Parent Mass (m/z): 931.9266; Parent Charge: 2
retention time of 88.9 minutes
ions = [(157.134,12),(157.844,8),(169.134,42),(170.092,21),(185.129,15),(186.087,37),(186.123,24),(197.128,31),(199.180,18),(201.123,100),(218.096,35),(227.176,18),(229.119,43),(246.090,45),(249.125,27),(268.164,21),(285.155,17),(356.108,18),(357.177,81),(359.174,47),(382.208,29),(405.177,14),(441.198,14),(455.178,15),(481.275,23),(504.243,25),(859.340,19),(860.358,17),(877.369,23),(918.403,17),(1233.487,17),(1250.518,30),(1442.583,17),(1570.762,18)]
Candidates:
* DIQFEEDLDQPVANVM (80%)
Fragment assignments: 201.123 -> a2 | 357.177 -> b3 | 229.119 -> b2 | 382.208 -> internal-PVAN | 249.125 -> y2 | 504.243 -> b4 | 481.275 -> internal-PVANV | 877.369 -> b7 | 268.164 -> internal-PVA | 859.340 -> b7-H2O | 285.155 -> internal-VAN | 405.177 -> internal-QFE

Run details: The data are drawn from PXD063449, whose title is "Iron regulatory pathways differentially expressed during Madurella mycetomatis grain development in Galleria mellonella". The biological material was derived from Madurella mycetomatis. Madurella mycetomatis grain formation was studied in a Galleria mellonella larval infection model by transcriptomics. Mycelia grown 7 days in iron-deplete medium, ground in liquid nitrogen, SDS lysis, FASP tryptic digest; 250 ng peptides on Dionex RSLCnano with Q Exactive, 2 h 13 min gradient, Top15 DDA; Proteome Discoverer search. Proteolytic enzyme: trypsin. Instrument: Q Exactive; fragmentation: HCD.